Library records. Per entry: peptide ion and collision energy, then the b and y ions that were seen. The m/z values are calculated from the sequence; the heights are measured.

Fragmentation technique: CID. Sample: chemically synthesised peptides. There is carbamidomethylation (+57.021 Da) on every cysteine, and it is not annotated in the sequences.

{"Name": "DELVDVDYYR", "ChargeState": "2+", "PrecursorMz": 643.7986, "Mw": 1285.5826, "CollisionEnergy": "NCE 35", "moz": [245.077,338.182,358.161,457.229,501.246,521.764,572.256,586.285,616.273,671.325,715.341,786.352,830.368,929.436,949.415,1042.520,1112.478], "ab": [17.0,5.0,34.0,30.0,7.0,10.0,10.0,1.0,31.0,15.0,14.0,5.0,100.0,46.0,5.0,18.0,3.0], "label": ["b2","y2","b3","b4","y3","y8 2+","b5","y9 2+","y4","b6","y5","b7","y6","y7","b8","y8","b9"]}

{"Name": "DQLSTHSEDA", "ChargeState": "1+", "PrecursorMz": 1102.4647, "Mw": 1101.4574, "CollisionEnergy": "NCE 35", "moz": [357.177,558.215,659.263,682.315,746.295,769.348,859.379,898.390,987.438,1013.417], "ab": [2.0,31.0,16.0,31.0,23.0,29.0,20.0,47.0,23.0,100.0], "label": ["b3","y5","y6","b6","y7","b7","y8","b8","y9","b9"]}

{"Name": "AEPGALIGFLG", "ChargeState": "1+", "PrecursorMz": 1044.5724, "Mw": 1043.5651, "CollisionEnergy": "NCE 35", "moz": [506.297,539.282,619.381,652.366,709.388,844.493,856.456,969.540], "ab": [2.0,4.0,2.0,17.0,7.0,64.0,52.0,100.0], "label": ["y5","b6","y6","b7","b8","y9","b9","b10"]}

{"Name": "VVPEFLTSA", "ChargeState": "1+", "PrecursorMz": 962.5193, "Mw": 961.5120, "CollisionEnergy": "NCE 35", "moz": [538.287,572.308,667.330,685.392,764.383,786.440,873.472], "ab": [3.0,4.0,2.0,26.0,100.0,26.0,31.0], "label": ["y5","b5","y6","b6","y7","b7","b8"]}

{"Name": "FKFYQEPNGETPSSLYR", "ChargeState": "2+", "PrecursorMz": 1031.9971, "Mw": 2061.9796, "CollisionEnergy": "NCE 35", "moz": [338.182,423.239,451.266,505.251,538.298,586.302,620.785,625.330,714.361,722.383,739.350,823.431,843.404,894.415,940.456,952.473,958.463,1009.495,1054.499,1123.538,1220.591,1240.563,1341.611,1349.633,1477.692,1640.755,1725.812,1787.823,1888.875], "ab": [2.0,5.0,2.0,1.0,3.0,4.0,10.0,1.0,4.0,31.0,2.0,24.0,27.0,4.0,2.0,3.0,5.0,11.0,3.0,3.0,100.0,11.0,9.0,26.0,10.0,10.0,1.0,7.0,2.0], "label": ["y2","b3","y3","y9 2+","y4","b4","b10 2+","y5","b5","y6","y13 2+","y7","b6","y15 2+","b7","y8","y16 2+","y9","b8","y10","y11","b10","b11","y12","y13","y14","b15","y15","b16"]}

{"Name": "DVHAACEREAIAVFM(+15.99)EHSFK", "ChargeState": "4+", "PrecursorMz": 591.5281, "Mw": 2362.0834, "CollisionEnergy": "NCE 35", "moz": [212.103,215.103,259.640,294.181,314.478,324.161,327.637,347.501,352.162,356.822,371.180,380.501,381.213,392.158,397.679,408.874,423.199,432.553,441.875,470.209,471.213,474.898,494.236,518.272,520.747,523.921,534.730,556.266,570.249,572.933,612.808,615.947,623.959,626.791,647.315,648.326,654.266,661.633,662.309,671.317,690.644,711.843,712.848,717.003,739.667,750.026,783.309,785.378,794.350,858.895,923.417,935.435,939.410,941.419,970.953,1035.462,1040.487], "ab": [3.8,3.8,3.8,3.8,3.8,5.7,1.9,3.8,13.2,9.4,3.8,1.9,9.4,3.8,5.7,3.8,7.6,9.4,18.9,9.4,22.6,3.8,7.6,13.2,15.1,13.2,26.4,18.9,39.6,64.2,9.4,7.6,9.4,24.5,43.4,20.8,11.3,11.3,83.0,75.5,28.3,30.2,30.2,100.0,11.3,9.4,5.7,15.1,20.8,20.8,5.7,1.9,5.7,13.2,7.6,3.8,1.9], "label": ["b4 2+","b2","y4 2+","y2","y7 3+","y5 2+","b6 2+","y8 3+","b3","b9 3+","y9 3+","b10 3+","y3","b7 2+","y6 2+","y10 3+","b4","y11 3+","b12 3+","b8 2+","y7 2+","b13 3+","b5","y4","y8 2+","b14 3+","b9 2+","y9 2+","b10 2+","b15 3+","y10 2+","b16 3+","y15 3+","b11 2+","y5","y11 2+","b6","b17 3+","b12 2+","y17 3+","b18 3+","b13 2+","y12 2+","y18 3+","b19 3+","y19 3+","b7","b14 2+","y6","b15 2+","b16 2+","y15 2+","b8","y7","y16 2+","b18 2+","y8"]}

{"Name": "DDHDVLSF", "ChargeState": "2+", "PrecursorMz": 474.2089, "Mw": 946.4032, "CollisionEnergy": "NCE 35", "moz": [166.086,253.118,348.153,366.202,368.120,391.669,416.695,465.271,483.147,582.215,695.299,782.332], "ab": [48.0,78.0,2.0,11.0,2.0,15.0,2.0,80.0,2.0,19.0,100.0,85.0], "label": ["y1","y2","b6 2+","y3","b3","b7 2+","y7 2+","y4","b4","b5","b6","b7"]}

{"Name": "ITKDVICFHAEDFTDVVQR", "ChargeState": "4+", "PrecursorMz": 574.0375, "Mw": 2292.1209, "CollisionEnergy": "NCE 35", "moz": [175.119,201.627,215.139,251.161,303.178,308.674,359.198,402.246,501.314,526.254,541.912,554.767,557.329,557.789,559.936,598.279,616.341,631.301,657.829,658.815,664.324,707.010,715.343,717.389,788.877,830.444,839.401,896.914,946.448], "ab": [2.0,4.0,2.0,6.0,24.0,7.0,7.0,79.0,18.0,2.0,3.0,8.0,2.0,2.0,40.0,20.0,28.0,54.0,5.0,5.0,17.0,3.0,13.0,4.0,45.0,4.0,24.0,100.0,23.0], "label": ["y1","y3 2+","b2","y4 2+","y2","y5 2+","y6 2+","y3","y4","b13 3+","y13 3+","y9 2+","b5","b9 2+","b14 3+","b15 3+","y5","b16 3+","b11 2+","y11 2+","b17 3+","b18 3+","b12 2+","y6","b13 2+","b7","b14 2+","b15 2+","b16 2+"]}